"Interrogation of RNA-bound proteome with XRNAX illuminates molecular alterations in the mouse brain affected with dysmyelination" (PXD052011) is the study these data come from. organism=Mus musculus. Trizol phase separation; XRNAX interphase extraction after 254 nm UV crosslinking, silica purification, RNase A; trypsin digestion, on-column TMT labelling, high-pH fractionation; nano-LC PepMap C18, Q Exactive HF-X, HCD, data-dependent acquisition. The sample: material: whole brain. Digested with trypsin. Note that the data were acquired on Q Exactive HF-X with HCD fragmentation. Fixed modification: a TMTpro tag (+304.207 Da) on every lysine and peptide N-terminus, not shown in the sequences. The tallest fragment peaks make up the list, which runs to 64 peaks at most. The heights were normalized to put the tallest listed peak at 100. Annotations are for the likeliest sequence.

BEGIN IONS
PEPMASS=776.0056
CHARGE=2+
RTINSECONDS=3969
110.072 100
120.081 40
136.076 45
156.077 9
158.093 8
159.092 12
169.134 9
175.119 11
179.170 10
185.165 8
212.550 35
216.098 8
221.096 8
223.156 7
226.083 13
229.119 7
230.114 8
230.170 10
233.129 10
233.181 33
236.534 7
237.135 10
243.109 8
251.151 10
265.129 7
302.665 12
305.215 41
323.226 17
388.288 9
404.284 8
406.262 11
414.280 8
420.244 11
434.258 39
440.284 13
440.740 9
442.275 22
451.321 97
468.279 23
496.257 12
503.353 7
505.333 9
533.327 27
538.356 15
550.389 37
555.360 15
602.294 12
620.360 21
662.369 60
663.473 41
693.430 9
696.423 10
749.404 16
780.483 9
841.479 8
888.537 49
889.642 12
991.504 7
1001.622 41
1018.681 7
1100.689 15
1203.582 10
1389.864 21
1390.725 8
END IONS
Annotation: 305.22 = cleaved tag; 406.26 = a1; 434.26 = b1; 451.32 = y1; 505.33 = a2; 533.33 = b2; 550.39 = y2; 662.37 = b3; 663.47 = y3; 888.54 = b5; 889.64 = y5; 1001.62 = b6; 1018.68 = y6; 1100.69 = b7
Putative peptide: EVELILVK
Confidence: 99%
Backbone bonds with an ion: 6 of 7; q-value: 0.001; From protein: Sodium-dependent dopamine transporter (Slc6a3, Q61327); Protein's organism: Mus musculus; Order taken from the database: none